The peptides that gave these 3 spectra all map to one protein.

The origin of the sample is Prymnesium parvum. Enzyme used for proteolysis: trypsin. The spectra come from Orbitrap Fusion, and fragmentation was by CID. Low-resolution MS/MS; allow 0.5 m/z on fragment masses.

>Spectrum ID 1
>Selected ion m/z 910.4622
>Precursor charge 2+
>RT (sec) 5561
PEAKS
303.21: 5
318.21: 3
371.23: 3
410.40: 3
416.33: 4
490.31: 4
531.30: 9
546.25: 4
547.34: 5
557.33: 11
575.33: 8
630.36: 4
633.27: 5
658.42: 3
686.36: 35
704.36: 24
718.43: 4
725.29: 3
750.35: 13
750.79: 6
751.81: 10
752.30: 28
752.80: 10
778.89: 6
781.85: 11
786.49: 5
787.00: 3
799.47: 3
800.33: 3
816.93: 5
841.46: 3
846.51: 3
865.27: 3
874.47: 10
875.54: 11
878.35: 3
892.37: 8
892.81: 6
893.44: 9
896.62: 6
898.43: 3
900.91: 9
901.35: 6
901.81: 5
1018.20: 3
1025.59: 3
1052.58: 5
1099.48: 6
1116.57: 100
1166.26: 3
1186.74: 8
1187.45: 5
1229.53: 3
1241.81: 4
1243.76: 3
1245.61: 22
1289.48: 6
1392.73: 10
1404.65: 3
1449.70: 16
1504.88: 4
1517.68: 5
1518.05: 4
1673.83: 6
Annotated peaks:
303.21: y3+ +GVK
416.33: y4+ +I
531.30: y5+ +D
630.36: y6+ +V
1116.57: y11+
1245.61: y12+ +E
1392.73: y13+ +F
1449.70: y14+ +G
725.29: y14++
781.85: y15++ +L
371.23: b4+
575.33: b6+ +GF
704.36: b7+ +E
1289.48: b13+
1404.65: b14+ +D
1517.68: b15+ +I
1673.83: b17+ +GV
1099.48: y11-NH3+
557.33: b6-H2O+
686.36: b7-H2O+
898.43: b9-NH3+
1025.59: b11-H2O+
547.34: a6+
Top hit: GTVLGFEPNGAM(ox)VDIGVK
Certainty: very strong

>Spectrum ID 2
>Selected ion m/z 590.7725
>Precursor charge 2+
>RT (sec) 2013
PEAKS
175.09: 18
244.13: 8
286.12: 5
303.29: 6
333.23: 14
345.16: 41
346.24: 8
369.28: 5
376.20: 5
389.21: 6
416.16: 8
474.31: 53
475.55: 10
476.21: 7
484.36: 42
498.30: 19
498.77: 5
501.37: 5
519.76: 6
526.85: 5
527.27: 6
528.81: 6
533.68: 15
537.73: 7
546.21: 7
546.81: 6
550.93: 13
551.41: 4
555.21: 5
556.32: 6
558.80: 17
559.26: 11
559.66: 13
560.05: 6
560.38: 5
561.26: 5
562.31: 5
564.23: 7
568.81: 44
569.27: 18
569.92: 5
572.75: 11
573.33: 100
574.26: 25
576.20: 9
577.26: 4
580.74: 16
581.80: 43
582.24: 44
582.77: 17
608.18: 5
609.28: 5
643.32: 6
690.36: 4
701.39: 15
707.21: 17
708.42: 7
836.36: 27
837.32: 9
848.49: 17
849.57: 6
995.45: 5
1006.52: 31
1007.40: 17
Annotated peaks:
175.09: y1+ +R
345.16: y3+ +GL
474.31: y4+ +E
573.33: y5+ +V
701.39: y6+ +Q
848.49: y7+ +M(ox)
995.45: y8+ +M(ox)
498.30: y8++
533.68: y9++ +A
333.23: b4+
608.18: b6+ +M(ox)Q
707.21: b7+ +V
836.36: b8+ +E
1006.52: b10+ +GL
556.32: y5-NH3+
690.36: b7-NH3+
582.24: precursor-H2O++
574.26: y5+ 13C
837.32: b8+ 13C
849.57: y7+ 13C
1007.40: b10+ 13C
Top hit: GGAM(ox)M(ox)QVEGLR
Certainty: very strong

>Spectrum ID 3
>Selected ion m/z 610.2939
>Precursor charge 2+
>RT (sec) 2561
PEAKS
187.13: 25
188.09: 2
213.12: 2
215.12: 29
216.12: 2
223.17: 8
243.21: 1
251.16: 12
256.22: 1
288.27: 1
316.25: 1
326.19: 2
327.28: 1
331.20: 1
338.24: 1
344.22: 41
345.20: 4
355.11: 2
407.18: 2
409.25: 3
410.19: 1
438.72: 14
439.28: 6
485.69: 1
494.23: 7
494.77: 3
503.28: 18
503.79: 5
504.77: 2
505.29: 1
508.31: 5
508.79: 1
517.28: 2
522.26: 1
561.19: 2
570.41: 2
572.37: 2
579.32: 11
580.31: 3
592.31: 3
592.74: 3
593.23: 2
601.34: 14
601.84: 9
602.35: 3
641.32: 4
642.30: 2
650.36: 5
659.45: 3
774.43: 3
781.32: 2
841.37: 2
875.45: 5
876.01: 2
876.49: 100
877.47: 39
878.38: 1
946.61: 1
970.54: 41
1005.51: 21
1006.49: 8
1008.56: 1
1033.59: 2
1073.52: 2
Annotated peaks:
522.26: y4+
579.32: y5+ +G
650.36: y6+ +A
876.49: y8+ +PE
438.72: y8++
1005.51: y9+ +E
503.28: y9++
215.12: b2+ +TL
344.22: b3+ +E
570.41: b5+ +PE
641.32: b6+ +A
1073.52: b10+
494.23: y9-H2O++
326.19: b3-H2O+
187.13: a2+
601.34: precursor-H2O++
580.31: y5+ 13C
642.30: b6+ 13C
877.47: y8+ 13C
1006.49: y9+ 13C
Top hit: TLEPEAGDM(ox)IK
Certainty: very strong

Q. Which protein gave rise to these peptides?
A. S1 motif domain-containing protein (AB1Y20_011574, A0AB34IJT1).

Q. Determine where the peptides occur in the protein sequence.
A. GTVLGFEPNGAMVDIGVK (108-125), GGAMMQVEGLR (203-213), TLEPEAGDMIK (338-348).

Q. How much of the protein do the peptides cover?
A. Out of 418 residues, 40; that is 10%.